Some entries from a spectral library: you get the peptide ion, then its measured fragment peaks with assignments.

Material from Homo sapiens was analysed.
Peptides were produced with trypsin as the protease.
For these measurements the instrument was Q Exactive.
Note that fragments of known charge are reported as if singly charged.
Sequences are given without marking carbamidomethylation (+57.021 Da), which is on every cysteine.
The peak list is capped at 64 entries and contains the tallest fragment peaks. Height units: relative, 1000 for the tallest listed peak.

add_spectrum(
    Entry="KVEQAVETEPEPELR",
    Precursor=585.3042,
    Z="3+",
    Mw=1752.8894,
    peak_list=[(740.392, 1000, "y6"), (514.299, 687, "y4"), (199.108, 231, "internal EP-CO"), (227.102, 230, "internal EP"), (129.102, 224), (370.700, 208, "y6 2+"), (288.203, 186, "y2"), (556.310, 174, "b5"), (867.457, 147, "b8-H2O"), (175.118, 139, "y1"), (213.087, 133, "internal ET-H2O"), (655.371, 124, "b6"), (130.086, 122), (136.075, 78), (567.275, 74), (133.043, 73), (784.416, 72, "b7"), (666.347, 68), (195.075, 62), (231.098, 61, "internal ET"), (147.113, 54), (204.134, 53), (643.337, 52, "y5"), (237.135, 49), (885.462, 48, "b8"), (166.061, 47), (428.211, 45, "internal VEQA"), (201.123, 45), (244.164, 41), (143.118, 38, "internal AV-CO"), (357.215, 38, "b3"), (278.658, 38, "b5 2+"), (329.146, 37, "internal EQA"), (203.103, 35, "internal ET-CO"), (159.878, 35), (171.113, 35, "internal AV"), (760.300, 34), (141.066, 34), (171.077, 34), (497.269, 34, "y4-NH3"), (312.156, 33), (130.050, 33), (213.121, 33), (228.170, 32, "b2"), (211.144, 30, "b2-NH3"), (214.290, 29), (129.110, 28), (129.066, 28), (158.434, 26), (131.001, 25)]
)
Certainty: very high